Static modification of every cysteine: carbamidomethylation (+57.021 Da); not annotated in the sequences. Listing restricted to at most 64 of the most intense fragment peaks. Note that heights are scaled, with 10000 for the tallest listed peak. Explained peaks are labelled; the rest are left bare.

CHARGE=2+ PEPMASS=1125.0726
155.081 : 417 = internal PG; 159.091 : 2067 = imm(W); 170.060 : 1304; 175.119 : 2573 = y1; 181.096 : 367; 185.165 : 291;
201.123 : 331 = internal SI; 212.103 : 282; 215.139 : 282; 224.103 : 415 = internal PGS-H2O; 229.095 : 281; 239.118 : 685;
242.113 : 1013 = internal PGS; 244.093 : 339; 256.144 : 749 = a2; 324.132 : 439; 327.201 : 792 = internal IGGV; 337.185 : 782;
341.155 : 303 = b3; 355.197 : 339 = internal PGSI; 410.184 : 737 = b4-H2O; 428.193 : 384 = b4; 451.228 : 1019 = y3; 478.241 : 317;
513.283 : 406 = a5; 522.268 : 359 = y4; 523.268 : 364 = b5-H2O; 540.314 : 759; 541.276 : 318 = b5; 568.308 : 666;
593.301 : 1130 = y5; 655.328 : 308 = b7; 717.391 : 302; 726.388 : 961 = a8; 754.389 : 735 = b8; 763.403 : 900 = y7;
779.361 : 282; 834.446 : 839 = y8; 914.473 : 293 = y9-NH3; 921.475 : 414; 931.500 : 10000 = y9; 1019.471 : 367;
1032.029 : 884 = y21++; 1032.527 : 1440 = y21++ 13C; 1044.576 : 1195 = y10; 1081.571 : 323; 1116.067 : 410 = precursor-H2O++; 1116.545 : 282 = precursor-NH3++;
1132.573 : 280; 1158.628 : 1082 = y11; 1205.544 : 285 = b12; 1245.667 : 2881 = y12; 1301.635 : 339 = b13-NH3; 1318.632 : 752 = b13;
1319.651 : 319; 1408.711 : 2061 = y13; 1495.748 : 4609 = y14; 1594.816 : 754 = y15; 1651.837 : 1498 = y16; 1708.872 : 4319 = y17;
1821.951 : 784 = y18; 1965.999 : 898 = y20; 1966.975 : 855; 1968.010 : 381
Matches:
* WPGSIGGVSYSNIPAGLAAFER [firm]
PTMs: none
Formula: C103H153N27O30
Monoisotopic mass: 2248.1277 Da
Error: +1.3 ppm
Share of listed intensity explained: 84%
Cleavages seen: 19 of 21
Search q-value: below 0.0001
Stretches of unproven order: G16-L17, F20-E21

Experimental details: organism=Phaeodactylum tricornutum. The sample: material: cells. Protease: trypsin. Mass spectrometer: Q Exactive Plus.